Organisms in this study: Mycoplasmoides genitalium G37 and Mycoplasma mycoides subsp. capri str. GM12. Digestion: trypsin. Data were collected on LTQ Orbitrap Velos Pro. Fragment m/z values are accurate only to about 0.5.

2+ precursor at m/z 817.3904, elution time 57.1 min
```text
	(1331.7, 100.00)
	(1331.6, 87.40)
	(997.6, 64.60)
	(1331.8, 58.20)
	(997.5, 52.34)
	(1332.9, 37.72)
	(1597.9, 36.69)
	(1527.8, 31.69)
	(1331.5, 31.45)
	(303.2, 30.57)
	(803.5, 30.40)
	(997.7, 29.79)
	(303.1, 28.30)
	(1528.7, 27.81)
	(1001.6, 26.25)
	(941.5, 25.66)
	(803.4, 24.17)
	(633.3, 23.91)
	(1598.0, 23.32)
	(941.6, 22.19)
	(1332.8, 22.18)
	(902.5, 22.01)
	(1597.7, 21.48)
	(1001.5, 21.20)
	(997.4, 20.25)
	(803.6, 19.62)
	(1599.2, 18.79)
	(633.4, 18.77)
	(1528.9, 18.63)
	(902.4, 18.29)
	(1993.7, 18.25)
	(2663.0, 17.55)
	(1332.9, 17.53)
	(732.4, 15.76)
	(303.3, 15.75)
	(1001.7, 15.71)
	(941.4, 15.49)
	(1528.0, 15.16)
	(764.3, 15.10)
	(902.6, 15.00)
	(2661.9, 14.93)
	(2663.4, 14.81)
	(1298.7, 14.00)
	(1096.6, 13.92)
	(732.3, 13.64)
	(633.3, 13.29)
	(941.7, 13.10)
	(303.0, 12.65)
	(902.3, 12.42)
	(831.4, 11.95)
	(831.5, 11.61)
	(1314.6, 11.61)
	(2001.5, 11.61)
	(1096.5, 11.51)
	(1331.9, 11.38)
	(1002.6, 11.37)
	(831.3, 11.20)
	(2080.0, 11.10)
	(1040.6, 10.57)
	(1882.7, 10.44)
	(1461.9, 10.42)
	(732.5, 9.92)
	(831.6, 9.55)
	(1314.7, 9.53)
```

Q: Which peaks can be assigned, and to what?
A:
303.2,y2
633.3,y5
732.4,y6
803.5,y7
997.6,y8
1096.6,y9
1298.7,y11
831.4,b7
902.5,b8
1001.6,b9
1331.7,b12
1314.6,b12-NH3

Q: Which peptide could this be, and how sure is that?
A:
#1 GFMTTVH[+57.0215]AVTNDQR [0.90]

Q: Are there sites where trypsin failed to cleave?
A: None present.

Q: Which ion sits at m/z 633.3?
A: What appears at m/z 633.3 is y5, namely the last 5 residues (TNDQR), charge 1+.

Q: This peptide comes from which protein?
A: Glyceraldehyde-3-phosphate dehydrogenase (gap, A0AAE2EJ88, Mycoplasma mycoides), residues 172 to 185.

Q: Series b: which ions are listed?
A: b7, b8, b9 and b12.